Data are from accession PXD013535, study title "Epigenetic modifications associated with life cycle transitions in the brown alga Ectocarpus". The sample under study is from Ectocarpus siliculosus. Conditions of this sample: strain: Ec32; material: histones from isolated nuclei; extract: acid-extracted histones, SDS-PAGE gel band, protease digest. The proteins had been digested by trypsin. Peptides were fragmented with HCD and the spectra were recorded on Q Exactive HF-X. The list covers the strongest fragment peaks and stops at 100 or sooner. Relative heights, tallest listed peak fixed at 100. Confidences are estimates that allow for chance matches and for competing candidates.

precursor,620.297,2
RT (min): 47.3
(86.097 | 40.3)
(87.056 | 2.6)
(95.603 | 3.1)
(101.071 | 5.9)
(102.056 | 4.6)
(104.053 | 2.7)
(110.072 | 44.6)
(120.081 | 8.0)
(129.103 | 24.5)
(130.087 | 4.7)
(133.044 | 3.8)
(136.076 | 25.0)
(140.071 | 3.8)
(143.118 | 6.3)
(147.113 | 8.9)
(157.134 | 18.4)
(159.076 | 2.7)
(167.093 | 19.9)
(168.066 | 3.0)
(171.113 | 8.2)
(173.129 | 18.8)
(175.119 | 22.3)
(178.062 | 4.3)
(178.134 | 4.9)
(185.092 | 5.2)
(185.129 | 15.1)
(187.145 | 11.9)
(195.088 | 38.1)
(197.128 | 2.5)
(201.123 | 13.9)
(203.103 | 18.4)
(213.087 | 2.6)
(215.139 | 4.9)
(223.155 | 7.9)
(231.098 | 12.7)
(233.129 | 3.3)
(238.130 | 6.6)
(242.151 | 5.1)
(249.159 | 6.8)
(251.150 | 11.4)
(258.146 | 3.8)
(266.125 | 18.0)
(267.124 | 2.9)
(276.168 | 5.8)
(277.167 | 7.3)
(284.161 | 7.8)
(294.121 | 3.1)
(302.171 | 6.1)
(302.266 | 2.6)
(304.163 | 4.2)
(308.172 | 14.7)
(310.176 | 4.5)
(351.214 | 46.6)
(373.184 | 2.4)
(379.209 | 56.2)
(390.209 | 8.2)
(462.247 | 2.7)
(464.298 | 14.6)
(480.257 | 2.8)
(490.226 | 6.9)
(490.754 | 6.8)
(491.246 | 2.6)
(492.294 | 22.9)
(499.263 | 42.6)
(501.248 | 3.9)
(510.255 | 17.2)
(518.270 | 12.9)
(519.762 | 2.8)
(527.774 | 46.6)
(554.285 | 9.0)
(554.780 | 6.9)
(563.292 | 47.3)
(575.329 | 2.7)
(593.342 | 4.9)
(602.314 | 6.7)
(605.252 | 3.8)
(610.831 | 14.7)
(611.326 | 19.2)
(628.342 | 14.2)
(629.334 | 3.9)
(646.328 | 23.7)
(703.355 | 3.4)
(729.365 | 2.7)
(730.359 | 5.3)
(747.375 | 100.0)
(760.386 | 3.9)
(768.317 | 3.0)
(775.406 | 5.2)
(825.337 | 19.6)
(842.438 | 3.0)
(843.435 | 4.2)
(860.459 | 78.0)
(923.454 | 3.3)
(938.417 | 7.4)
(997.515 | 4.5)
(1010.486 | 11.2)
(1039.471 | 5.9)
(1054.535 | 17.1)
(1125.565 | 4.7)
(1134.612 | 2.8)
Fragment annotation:
175.119 y1
304.163 y2
490.226 y4
605.252 y5
768.317 y6
825.337 y7
938.417 y8
1039.471 y9
201.123 b2
302.171 b3
294.121 y5-H2O++
284.161 b3-H2O
173.129 a2
86.097 Imm-L/I
102.056 Imm-E
136.076 Imm-Y
Leading candidate: SLTLGYDGEER - strong
Share of listed intensity explained: 15%; Cleavages seen: 8 of 10; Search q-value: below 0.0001; Protein match: beta-ketoacyl-[acyl-carrier-protein] synthase III (KAS, D8LRQ3); Species: Ectocarpus siliculosus; Measured neutral mass: 1238.579 Da; Order not fixed by the main ion series: S1-L2, G8-E9